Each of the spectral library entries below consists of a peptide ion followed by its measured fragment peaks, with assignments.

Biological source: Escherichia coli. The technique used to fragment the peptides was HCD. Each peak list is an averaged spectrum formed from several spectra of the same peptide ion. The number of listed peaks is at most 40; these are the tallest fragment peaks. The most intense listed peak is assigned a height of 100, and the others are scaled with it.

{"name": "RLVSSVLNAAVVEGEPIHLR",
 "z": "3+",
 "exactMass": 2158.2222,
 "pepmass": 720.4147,
 "productMz": [169.134, 171.114, 171.150, 175.120, 185.166, 197.129, 201.124, 226.120, 228.135, 229.119, 242.151, 288.204, 318.204, 378.243, 435.265, 470.784, 506.304, 525.294, 635.401, 642.395, 755.480, 764.443, 821.467, 869.522, 940.559, 950.510, 1008.507, 1011.602, 1049.577, 1110.667, 1148.648, 1219.679],
 "i": [9, 11, 12, 30, 10, 12, 14, 21, 22, 15, 11, 11, 17, 18, 34, 100, 41, 11, 70, 42, 24, 9, 83, 24, 19, 84, 27, 78, 86, 37, 29, 14],
 "label": ["", "int. AV", "", "y1", "", "", "int. VE-CO", "", "int. LN", "int. VE", "int. AAV", "y2", "y5++", "b7++", "b8++", "b9++", "b10++", "y9++", "y5", "b6", "b7", "y6", "y7", "b8", "b9", "y8", "", "b10", "y9", "b11", "y10", "y11"]}
P(correct): 99%